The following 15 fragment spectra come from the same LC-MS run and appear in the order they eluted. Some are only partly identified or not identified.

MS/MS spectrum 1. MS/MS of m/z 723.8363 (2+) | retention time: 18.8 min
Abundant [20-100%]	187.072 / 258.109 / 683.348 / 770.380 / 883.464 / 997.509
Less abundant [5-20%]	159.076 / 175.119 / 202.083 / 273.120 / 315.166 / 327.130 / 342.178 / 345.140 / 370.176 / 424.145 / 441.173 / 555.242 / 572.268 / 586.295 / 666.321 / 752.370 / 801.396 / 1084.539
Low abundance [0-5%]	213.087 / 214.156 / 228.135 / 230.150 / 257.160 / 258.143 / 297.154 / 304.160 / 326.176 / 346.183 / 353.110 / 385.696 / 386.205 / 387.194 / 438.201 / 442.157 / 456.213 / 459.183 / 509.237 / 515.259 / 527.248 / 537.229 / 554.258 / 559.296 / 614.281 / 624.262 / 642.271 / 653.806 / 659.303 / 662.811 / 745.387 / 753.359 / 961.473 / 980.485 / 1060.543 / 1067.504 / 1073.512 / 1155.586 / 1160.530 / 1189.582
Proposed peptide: DAASNLSPAQM[Carbamidomethyl]ER [65%]; alternatively DAASNLSPAQME[Carbamidomethyl]R [5%]; alternatively something unlisted [30%]
Positional isomers that this scan does not fully resolve.
Labelled peaks for the leading candidate:
187.072,b2+
258.109,b3+
159.076,a2+
572.268,b6+
175.119,y1+
327.130,b4-H2O+
441.173,b5-H2O+
345.140,b4+
555.242,b6-NH3+
666.321,y12++
273.120,internal ASN
315.166,internal SNL
442.157,b5-NH3+
642.271,b7-NH3+
459.183,b5+
386.205,internal ASNL
297.154,internal PAQ
659.303,b7+
438.201,y7++
554.258,b6-H2O+
304.160,y2+

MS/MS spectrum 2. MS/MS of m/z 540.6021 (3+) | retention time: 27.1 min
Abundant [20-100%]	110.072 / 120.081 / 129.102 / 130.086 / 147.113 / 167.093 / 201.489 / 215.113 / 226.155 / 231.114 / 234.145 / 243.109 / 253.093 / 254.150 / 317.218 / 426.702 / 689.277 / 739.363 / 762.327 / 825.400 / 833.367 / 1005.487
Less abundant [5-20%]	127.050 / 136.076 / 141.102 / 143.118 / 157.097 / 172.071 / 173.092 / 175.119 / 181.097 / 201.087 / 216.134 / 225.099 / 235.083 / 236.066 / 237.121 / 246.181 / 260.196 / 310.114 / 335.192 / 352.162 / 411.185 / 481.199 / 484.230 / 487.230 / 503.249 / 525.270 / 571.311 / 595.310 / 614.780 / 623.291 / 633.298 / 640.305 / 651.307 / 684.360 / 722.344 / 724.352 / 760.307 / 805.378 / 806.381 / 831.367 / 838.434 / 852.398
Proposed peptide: unidentified

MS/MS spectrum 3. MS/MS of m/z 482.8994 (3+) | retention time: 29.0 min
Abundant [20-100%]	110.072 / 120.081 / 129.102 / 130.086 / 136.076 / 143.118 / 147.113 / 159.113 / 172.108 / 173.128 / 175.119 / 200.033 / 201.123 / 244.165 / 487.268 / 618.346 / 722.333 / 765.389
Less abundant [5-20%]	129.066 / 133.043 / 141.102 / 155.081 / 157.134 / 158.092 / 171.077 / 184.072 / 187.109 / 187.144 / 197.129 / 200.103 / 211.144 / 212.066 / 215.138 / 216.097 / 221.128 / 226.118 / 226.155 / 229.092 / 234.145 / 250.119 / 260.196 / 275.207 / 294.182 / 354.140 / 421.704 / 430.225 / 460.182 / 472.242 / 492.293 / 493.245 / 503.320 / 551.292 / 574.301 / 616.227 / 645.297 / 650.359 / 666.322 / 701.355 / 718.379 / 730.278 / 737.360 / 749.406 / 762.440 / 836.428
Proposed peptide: TN[Deamidated]HFDNVDDKIK [85%]; alternatively TNHFDN[Deamidated]VDDKIK [5%]
Positional isomers that this scan does not fully resolve.
Mods: deamidation on N2
Labelled peaks for the leading candidate:
129.102,y1-H2O+
120.081,Imm-F
147.113,y1+
110.072,Imm-H
618.346,y5+
130.086,y1-NH3+
730.278,b6+
503.320,y4+
472.242,internal DDKI
260.196,y2+
354.140,b3+

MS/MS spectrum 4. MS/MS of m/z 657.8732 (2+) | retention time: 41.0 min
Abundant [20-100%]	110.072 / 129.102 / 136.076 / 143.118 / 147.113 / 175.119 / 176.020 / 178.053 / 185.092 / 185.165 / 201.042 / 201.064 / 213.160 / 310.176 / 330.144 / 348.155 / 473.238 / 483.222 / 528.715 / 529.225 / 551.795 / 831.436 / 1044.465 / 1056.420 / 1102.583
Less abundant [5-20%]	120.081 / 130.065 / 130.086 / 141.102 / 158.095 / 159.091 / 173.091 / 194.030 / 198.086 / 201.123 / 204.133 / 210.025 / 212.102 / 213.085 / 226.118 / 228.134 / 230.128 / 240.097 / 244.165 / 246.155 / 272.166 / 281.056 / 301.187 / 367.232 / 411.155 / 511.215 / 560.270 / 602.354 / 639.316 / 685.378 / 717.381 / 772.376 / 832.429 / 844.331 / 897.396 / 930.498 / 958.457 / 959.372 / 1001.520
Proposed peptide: LVTAVNDIE[Carbamidomethyl]KR [55%]; alternatively LVTAVNDIEK[Carbamidomethyl]R [15%]; alternatively something unlisted [30%]
Positional isomers that this scan does not fully resolve.
Labelled peaks for the leading candidate:
185.165,a2+
831.436,y6+
175.119,y1+
1102.583,y9+
551.795,y9++
213.160,b2+
529.225,internal NDIE[Carbamidomethyl]
930.498,y7+
602.354,y4+
717.381,y5+
158.095,y1-NH3+
367.232,b4-H2O+

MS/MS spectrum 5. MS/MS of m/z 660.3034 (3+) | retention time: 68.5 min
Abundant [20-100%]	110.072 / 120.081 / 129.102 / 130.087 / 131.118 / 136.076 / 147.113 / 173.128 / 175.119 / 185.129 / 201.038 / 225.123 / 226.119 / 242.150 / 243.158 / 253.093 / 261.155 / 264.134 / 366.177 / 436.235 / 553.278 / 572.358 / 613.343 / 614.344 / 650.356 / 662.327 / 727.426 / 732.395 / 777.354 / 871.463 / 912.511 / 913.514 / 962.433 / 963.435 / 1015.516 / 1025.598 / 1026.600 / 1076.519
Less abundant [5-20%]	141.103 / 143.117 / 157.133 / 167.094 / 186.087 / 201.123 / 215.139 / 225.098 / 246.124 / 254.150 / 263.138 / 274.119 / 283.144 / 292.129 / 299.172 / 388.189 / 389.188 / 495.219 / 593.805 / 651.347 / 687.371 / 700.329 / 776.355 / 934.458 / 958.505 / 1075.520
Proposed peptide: DHIEIAENYH[Carbamidomethyl]FYENK [20%]; alternatively DHIEIAE[Carbamidomethyl]NYHFYENK [15%]; alternatively something unlisted [65%]
Positional isomers that this scan does not fully resolve.
Labelled peaks for the leading candidate:
253.093,b2+
129.102,y1-H2O+
120.081,Imm-F
136.076,Imm-Y
110.072,Imm-H
147.113,y1+
261.155,y2+
366.177,b3+
130.087,y1-NH3+
495.219,b4+
700.329,y5+
225.098,a2+

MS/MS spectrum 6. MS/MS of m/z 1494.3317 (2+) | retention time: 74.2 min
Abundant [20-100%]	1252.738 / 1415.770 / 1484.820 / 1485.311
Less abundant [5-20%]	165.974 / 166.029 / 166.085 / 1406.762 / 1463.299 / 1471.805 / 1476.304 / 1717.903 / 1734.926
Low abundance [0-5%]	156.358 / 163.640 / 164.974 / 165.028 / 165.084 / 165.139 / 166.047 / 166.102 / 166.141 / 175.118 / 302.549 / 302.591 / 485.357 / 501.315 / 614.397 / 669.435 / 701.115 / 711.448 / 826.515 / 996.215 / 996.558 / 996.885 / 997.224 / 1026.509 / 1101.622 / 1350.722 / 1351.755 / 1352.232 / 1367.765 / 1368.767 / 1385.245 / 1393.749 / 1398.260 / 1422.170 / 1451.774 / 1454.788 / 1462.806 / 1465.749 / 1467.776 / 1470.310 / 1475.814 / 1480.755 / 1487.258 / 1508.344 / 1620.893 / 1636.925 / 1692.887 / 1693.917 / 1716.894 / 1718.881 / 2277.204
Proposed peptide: RVVISRPTGPSGQGNLDISVAGPNIPTKR at M+1 [90%]
Mods: none
Labelled peaks:
1485.311,p-NH3++
1484.820,p-H2O++
1252.738,y12+
1415.770,y28++
1734.926,b17+
1406.762,b28++
1717.903,b17-NH3+
501.315,y4+
175.118,y1+
1398.260,b28-NH3++
1368.767,y13+ isotope
1350.722,y13-NH3+
1367.765,y13+
1716.894,b17-H2O+
614.397,y5+

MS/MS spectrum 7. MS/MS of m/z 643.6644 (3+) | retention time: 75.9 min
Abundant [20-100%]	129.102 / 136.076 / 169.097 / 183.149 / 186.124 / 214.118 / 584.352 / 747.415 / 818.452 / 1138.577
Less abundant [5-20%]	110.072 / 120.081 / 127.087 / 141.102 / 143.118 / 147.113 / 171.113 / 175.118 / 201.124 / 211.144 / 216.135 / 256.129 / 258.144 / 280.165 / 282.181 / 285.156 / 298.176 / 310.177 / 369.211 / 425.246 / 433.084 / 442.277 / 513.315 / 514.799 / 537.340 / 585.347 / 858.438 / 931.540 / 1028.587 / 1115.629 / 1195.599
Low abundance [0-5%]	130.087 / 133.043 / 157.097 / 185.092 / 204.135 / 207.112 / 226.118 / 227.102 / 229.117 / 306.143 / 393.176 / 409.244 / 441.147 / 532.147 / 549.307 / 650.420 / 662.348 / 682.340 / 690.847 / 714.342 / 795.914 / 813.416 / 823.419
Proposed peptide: NVAAYSKPE[Carbamidomethyl]VVEQFYK [45%]; alternatively NVAAYSK[Carbamidomethyl]PEVVEQFYK [25%]; alternatively something unlisted [30%]
Positional isomers that this scan does not fully resolve.
Labelled peaks for the leading candidate:
186.124,a2+
129.102,y1-H2O+
136.076,Imm-Y
214.118,b2+
1195.599,y9+
285.156,b3+
120.081,Imm-F
147.113,y1+
858.438,y14++
310.177,y2+
130.087,y1-NH3+
813.416,y6+
714.342,y5+
306.143,internal AAY
662.348,y10++
393.176,internal AAYS

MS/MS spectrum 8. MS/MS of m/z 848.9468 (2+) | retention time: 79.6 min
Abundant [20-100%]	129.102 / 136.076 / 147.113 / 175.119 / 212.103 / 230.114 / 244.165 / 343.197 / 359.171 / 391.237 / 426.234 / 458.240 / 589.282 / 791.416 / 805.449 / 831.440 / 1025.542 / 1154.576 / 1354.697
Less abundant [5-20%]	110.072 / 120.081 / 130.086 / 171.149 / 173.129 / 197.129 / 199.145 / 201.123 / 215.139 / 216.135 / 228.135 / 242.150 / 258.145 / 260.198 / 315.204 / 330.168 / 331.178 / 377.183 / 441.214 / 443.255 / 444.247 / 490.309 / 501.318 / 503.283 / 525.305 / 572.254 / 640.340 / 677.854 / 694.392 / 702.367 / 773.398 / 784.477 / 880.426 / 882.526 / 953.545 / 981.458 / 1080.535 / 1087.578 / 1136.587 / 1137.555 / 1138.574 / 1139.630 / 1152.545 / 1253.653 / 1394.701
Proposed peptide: [Carbamyl]-SVITVEGNTLHEVQK [85%]; alternatively something unlisted [15%]
Mods: carbamylation on the N-terminus
Labelled peaks:
212.103,b2-H2O+
129.102,y1-H2O+
426.234,b4-H2O+
230.114,b2+
1154.576,y10+
1354.697,y12+
147.113,y1+
343.197,b3+
1025.542,y9+
1253.653,y11+
525.305,b5-H2O+
444.247,b4+
640.340,y5+
1137.555,y10-NH3+
110.072,Imm-H
503.283,y4+
677.854,y12++
258.145,y2-NH3+
330.168,internal TVE
130.086,y1-NH3+
1136.587,y10-H2O+
315.204,a3+

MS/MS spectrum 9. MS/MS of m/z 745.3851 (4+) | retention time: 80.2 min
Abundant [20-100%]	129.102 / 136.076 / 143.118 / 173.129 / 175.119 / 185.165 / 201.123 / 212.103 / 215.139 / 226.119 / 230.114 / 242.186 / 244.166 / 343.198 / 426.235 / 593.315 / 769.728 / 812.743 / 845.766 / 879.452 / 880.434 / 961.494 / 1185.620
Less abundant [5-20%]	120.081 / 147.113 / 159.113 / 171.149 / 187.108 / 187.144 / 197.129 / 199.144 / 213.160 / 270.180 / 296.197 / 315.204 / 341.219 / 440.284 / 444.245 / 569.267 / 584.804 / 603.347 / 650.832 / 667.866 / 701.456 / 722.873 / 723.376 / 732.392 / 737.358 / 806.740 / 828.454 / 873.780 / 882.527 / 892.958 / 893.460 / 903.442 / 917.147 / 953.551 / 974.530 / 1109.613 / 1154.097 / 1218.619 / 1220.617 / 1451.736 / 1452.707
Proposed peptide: [Carbamyl]-SVITVEGNTLHEVQKDPNGGKETVIDR [85%]; alternatively something unlisted [15%]
Mods: carbamylation on the N-terminus
Labelled peaks:
593.315,y11++
212.103,b2-H2O+
230.114,b2+
879.452,y24+++
175.119,y1+
812.743,y22+++
173.129,internal TV-CO
1185.620,y11+
845.766,y23+++
426.235,b4-H2O+
961.494,y17++
201.123,internal TV
769.728,y21+++
343.198,b3+
215.139,internal IT
185.165,internal VI-CO
732.392,y6+
444.245,b4+
584.804,y11-NH3++
917.147,y25+++
974.530,y9+
893.460,y16++ isotope
1218.619,y22++
197.129,internal IT-H2O
187.144,internal IT-CO
213.160,internal VI
650.832,y12++
1154.097,y21++
603.347,y5+
315.204,a3+
892.958,y16++

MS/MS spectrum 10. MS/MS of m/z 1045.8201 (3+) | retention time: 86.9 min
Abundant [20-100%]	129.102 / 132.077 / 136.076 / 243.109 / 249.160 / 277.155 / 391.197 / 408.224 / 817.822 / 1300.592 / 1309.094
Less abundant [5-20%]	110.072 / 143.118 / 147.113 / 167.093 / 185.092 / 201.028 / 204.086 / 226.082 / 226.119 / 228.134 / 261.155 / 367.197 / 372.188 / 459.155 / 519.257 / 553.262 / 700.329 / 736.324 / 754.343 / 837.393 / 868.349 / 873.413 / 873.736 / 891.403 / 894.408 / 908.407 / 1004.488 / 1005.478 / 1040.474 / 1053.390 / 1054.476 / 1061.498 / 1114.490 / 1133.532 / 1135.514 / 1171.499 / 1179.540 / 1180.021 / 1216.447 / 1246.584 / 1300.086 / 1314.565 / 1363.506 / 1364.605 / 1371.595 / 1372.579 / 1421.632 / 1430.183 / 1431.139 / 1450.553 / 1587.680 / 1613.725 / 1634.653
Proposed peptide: YINQPSYYKDHIEIAENYH[Carbamidomethyl]FYENK [45%]; alternatively YINQPSYYKDHIEIAE[Carbamidomethyl]NYHFYENK [20%]; alternatively YINQPSYYKDHIE[Carbamidomethyl]IAENYHFYENK [5%]; alternatively something unlisted [30%]
Positional isomers that this scan does not fully resolve.
Labelled peaks for the leading candidate:
249.160,a2+
136.076,Imm-Y
1309.094,y20++
277.155,b2+
243.109,internal NQ
391.197,b3+
129.102,y1-H2O+
1300.592,y20-NH3++
553.262,y4+
700.329,y5+
1371.595,y10+
519.257,b4+
261.155,y2+
894.408,y6+
1613.725,y12+
147.113,y1+
1300.086,y20-H2O++
372.188,y3-H2O+
228.134,internal IN
185.092,internal PS
110.072,Imm-H
1421.632,y22-NH3++
754.343,internal PSYYKD
226.119,internal QP

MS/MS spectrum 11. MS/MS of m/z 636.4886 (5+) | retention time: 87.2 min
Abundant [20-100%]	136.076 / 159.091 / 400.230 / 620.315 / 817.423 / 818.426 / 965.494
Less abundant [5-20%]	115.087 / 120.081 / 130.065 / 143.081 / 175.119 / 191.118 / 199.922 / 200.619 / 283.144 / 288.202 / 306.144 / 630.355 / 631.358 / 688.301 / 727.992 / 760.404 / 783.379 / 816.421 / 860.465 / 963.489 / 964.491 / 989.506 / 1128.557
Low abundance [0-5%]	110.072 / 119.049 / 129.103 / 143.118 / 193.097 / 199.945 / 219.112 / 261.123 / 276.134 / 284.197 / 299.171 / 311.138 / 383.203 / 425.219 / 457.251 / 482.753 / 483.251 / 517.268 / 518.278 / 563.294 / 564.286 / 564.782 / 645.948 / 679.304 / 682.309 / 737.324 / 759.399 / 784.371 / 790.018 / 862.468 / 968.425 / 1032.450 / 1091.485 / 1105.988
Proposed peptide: AFGVHDQSHSFQFHH[Carbamidomethyl]DQFWYGYPQR [5%]; alternatively AFGVHDQSHSFQFH[Carbamidomethyl]HDQFWYGYPQR [5%]; alternatively AFGVHDQSH[Carbamidomethyl]SFQFHHDQFWYGYPQR [5%]; alternatively AFGVH[Carbamidomethyl]DQSHSFQFHHDQFWYGYPQR [5%]; alternatively something unlisted [80%]
Positional isomers that this scan does not fully resolve.
Labelled peaks for the leading candidate:
136.076,Imm-Y
400.230,y3+
159.091,Imm-W
620.315,y5+
120.081,Imm-F
783.379,y6+
688.301,b17+++
175.119,y1+
191.118,a2+
200.619,y3++
261.123,internal YP
276.134,b3+
110.072,Imm-H
737.324,b18+++
563.294,y4+
383.203,y3-NH3+
219.112,b2+
968.425,y22+++
1091.485,y16-H2O++

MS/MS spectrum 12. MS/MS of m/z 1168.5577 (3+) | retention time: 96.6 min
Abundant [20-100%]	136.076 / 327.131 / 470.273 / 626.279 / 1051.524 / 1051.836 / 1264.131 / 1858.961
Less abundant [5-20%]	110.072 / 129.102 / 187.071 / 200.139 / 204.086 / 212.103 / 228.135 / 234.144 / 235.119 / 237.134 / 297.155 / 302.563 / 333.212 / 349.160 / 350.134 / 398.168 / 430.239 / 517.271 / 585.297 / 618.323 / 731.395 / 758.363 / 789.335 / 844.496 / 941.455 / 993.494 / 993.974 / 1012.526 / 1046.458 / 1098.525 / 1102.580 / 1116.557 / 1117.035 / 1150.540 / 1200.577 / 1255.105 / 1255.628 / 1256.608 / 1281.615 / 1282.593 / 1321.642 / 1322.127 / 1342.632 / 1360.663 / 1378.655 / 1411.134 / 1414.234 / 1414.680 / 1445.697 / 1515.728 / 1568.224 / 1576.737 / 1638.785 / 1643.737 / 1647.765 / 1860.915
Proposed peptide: DAYPNDALDPINRPTFWPHNPEEQVDHVSK at M+2 [90%]
Mods: none
Labelled peaks:
136.076,Imm-Y
1264.131,y21++
626.279,internal PNDALD
470.273,y4+
327.131,internal PND
1515.728,y13+
1281.615,y11+
758.363,y13++
110.072,Imm-H
200.139,internal IN-CO
1255.628,y21-NH3++
398.168,internal PNDA
941.455,y8+
212.103,internal PN
1576.737,y27++
235.119,internal PH
1321.642,y22++
228.135,internal IN
237.134,internal HV
129.102,y1-H2O+
187.071,b2+
585.297,y5+
1255.105,y21-H2O++
993.974,b17++
1150.540,y10-NH3+
234.144,y2+
1568.224,y27-NH3++
333.212,y3+
350.134,b3+
349.160,internal PHN

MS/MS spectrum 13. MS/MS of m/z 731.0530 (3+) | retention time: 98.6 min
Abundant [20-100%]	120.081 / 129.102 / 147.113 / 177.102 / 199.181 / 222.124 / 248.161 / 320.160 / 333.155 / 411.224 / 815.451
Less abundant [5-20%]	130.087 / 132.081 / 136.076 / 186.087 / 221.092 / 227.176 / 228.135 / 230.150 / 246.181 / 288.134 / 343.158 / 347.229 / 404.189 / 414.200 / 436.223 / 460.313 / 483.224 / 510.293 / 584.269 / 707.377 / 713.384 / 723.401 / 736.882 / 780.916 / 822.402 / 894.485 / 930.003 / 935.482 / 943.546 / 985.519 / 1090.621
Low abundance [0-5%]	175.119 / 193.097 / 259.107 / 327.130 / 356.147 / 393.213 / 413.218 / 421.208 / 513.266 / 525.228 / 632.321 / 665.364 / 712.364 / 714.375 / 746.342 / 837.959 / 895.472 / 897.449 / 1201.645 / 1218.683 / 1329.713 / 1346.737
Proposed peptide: [Carbamidomethyl]-FQANLDVQQFKPEEITVK [70%]; alternatively something unlisted [30%]
Labelled peaks:
177.102,a1+
815.451,y7+
129.102,y1-H2O+
147.113,y1+
333.155,b2+
120.081,Imm-F
930.003,y16++
130.087,y1-NH3+
943.546,y8+
347.229,y3+
1090.621,y9+
246.181,y2+
228.135,internal NL
186.087,internal AN
894.485,y15++
723.401,y12++
985.519,y17-NH3++
414.200,internal ANLD
780.916,y13++
460.313,y4+
404.189,b3+
746.342,b6+
1201.645,y10-NH3+
1346.737,y11+
356.147,internal PEE
1329.713,y11-NH3+
1218.683,y10+
665.364,y11-NH3++

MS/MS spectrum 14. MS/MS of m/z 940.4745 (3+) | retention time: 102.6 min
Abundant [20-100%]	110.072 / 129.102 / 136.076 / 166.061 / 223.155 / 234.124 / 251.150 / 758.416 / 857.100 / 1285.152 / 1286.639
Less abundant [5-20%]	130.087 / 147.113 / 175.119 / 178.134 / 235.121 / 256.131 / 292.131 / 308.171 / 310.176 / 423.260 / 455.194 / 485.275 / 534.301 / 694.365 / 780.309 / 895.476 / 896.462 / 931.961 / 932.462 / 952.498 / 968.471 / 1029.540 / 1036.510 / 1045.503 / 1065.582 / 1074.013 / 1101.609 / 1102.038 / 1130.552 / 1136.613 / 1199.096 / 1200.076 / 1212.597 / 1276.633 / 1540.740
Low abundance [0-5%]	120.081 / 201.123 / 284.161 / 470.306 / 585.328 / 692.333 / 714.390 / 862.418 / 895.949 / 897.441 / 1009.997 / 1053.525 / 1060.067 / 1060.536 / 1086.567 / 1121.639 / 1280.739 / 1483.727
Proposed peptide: LHPSALEH[Carbamidomethyl]FETSLRDPAFYQLYK [20%]; alternatively LHPSALEHFE[Carbamidomethyl]TSLRDPAFYQLYK [10%]; alternatively LHPSALEHFETSLRD[Carbamidomethyl]PAFYQLYK [10%]; alternatively something unlisted [60%]
Positional isomers that this scan does not fully resolve.
Labelled peaks for the leading candidate:
251.150,b2+
1285.152,y21++
223.155,a2+
129.102,y1-H2O+
110.072,Imm-H
136.076,Imm-Y
857.100,y21+++
1029.540,y8+
310.176,y2+
147.113,y1+
1276.633,y21-NH3++
1199.096,b20++
292.131,internal YQ
235.121,internal HP
130.087,y1-NH3+
423.260,y3+
1036.510,y16++
256.131,internal PSA
714.390,y5+
120.081,Imm-F
201.123,internal SL
692.333,internal PSALEH[Carbamidomethyl]
1053.525,b18++
895.949,b15++

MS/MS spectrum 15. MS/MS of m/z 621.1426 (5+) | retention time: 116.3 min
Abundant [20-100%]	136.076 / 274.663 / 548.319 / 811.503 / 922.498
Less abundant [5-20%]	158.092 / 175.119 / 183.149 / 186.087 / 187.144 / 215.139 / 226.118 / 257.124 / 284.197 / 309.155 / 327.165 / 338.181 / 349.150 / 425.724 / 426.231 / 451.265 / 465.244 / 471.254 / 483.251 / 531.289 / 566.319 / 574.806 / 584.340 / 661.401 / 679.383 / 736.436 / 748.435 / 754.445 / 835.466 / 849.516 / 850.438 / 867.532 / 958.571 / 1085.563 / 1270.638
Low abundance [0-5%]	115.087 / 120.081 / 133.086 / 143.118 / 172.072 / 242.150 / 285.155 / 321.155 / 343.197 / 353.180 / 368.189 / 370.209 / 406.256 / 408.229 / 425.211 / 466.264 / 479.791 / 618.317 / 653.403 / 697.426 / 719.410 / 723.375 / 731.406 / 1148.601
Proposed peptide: TIQQLLGIPQTVGPVNGINAYSSSLPLYR at M+2 [60%]; alternatively TIQQLLGIPQTVGPVN[Deamidated]GINAYSSSLPLYR at M+1 [35%]
A deamidated peptide is hard to tell from a heavier isotope of the unmodified one.
Labelled peaks for the leading candidate:
548.319,y4+
136.076,Imm-Y
922.498,y8+
274.663,y4++
754.445,b7+
835.466,y7+
226.118,internal PQ
1085.563,y9+
187.144,a2+
736.436,b7-H2O+
748.435,y6+
867.532,b8+
661.401,y5+
584.340,b5+
175.119,y1+
309.155,internal PQT-H2O
451.265,y3+
284.197,internal LLG
426.231,internal PQTV
327.165,internal PQT
338.181,y2+
257.124,internal QQ
158.092,y1-NH3+
471.254,b4+
1270.638,y11+
186.087,internal NA
531.289,y4-NH3+
215.139,b2+
349.150,internal NAY
849.516,b8-H2O+
697.426,b6+
285.155,internal NGI
370.209,internal IQQ
343.197,b3+
368.189,internal GPVN
321.155,y2-NH3+
172.072,internal NG
242.150,internal IQ
731.406,y6-NH3+

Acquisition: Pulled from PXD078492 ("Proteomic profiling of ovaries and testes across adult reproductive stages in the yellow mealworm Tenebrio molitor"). Sample: Tenebrio molitor. Recorded for this sample: material: ovary; time: 1 days post-eclosion. Digested with trypsin. Fragmentation: HCD; instrument: Q Exactive HF.